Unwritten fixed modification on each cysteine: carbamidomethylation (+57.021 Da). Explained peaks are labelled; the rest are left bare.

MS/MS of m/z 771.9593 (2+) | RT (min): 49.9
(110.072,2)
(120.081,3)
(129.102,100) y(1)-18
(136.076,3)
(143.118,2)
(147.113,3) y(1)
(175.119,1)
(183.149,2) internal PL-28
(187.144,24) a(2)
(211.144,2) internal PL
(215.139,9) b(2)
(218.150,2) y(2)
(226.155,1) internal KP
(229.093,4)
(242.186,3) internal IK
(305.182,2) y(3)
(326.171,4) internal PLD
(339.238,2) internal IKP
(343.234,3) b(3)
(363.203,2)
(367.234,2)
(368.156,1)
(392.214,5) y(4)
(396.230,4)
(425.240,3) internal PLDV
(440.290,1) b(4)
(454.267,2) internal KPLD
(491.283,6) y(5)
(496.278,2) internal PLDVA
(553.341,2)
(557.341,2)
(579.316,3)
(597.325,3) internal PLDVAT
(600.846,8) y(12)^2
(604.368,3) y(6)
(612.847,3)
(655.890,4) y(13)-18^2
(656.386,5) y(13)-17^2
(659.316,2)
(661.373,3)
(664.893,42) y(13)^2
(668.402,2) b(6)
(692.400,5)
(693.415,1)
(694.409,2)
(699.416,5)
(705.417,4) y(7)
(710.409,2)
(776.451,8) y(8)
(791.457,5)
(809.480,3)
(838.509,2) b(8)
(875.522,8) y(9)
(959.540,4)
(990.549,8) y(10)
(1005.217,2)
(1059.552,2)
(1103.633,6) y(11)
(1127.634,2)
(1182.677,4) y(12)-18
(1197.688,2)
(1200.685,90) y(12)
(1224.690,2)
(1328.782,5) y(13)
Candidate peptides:
  TIKPLDVATIVSSAK (firm)
Mods: none | Chemical formula: C69H123N17O22 | Bonds covered: 13 of 14 | Protein's organism: Homo sapiens | Precursor neutral mass: 1541.904 Da

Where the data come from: The sample material stems from Homo sapiens. Fragmentation = HCD.